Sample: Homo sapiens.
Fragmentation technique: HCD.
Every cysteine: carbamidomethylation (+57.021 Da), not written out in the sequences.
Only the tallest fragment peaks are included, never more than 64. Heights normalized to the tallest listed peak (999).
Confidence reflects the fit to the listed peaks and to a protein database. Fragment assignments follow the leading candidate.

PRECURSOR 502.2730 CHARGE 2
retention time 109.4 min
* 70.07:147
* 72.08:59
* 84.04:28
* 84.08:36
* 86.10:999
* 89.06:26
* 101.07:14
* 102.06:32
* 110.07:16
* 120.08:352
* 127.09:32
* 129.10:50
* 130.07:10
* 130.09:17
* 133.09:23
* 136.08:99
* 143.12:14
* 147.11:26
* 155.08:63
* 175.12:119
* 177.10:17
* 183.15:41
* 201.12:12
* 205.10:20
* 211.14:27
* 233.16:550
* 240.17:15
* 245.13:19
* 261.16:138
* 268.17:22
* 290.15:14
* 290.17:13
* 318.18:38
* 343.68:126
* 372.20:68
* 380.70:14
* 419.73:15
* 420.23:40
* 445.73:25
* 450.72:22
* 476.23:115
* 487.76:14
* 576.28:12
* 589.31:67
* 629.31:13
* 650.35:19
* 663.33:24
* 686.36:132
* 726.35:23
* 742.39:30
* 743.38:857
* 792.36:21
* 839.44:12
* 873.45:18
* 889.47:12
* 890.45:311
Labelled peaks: 175.12 (y1 +R) | 290.15 (y2 +N[Deamidated]) | 476.23 (y3 +W) | 589.31 (y4 +I) | 686.36 (y5 +P) | 343.68 (y5^2) | 743.38 (y6 +G) | 372.20 (y6^2) | 890.45 (y7 +F) | 445.73 (y7^2) | 261.16 (b2 +IF) | 318.18 (b3 +G) | 726.35 (y6-NH3) | 233.16 (a2) | 127.09 (GP-CO internal) | 155.08 (GP internal) | 177.10 (FG-CO internal) | 183.15 (PI-CO internal) | 205.10 (FG internal) | 211.14 (PI internal) | 268.17 (GPI internal) | 70.07 (imm P) | 86.10 (imm L/I) | 120.08 (imm F)
Matches:
1. IFGPIWN[Deamidated]R | 0.99
Elemental formula: C49H70N12O11
Precursor error: +2.7 ppm
Residues whose order the peaks leave open: none